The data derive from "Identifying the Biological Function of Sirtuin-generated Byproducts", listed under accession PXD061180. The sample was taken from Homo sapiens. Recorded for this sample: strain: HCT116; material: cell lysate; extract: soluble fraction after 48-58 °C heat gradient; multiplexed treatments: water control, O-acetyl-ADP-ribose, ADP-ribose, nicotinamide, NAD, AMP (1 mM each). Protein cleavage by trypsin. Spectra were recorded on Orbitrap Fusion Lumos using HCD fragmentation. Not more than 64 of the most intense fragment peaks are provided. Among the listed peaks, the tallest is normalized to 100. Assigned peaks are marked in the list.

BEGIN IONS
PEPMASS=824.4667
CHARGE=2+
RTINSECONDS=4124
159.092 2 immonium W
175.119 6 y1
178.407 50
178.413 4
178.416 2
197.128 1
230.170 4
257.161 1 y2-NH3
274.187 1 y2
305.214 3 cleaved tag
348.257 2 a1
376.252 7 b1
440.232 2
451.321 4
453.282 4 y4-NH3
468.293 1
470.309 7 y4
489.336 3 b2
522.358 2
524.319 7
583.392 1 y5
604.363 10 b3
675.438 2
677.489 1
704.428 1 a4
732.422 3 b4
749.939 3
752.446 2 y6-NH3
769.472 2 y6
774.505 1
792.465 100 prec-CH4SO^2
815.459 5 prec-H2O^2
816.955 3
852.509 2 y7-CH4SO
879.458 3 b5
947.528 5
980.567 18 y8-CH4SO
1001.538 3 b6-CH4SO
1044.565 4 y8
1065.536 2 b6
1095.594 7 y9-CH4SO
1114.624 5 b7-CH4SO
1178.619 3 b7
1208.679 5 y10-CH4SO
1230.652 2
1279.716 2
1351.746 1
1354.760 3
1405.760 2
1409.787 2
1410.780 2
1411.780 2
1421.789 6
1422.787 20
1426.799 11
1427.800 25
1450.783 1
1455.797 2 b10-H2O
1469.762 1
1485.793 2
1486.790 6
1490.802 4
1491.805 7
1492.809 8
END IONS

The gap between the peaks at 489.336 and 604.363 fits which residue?
gap=115.027; residue=aspartate (D); residue mass=115.027

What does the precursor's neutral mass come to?
1646.919 Da; that is (m/z − 1.00728) times 2.

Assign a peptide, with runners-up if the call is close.
[TMTpro]-AIDQM[Oxidation]WLPVVR
Confidence: confident, 99%

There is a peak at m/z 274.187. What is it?
The signal at m/z 274.187 is annotated y2: the last 2 residues (VR), charge 1+.

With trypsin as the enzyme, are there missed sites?
No site was missed.

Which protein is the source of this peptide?
Probable phosphoglycerate mutase 4 (PGAM4, Q8N0Y7), residues 73 to 83 (other genes whose proteins hold it: 1).

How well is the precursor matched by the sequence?
The theoretical value, m/z 824.4642, yields a relative error of +3.0 ppm.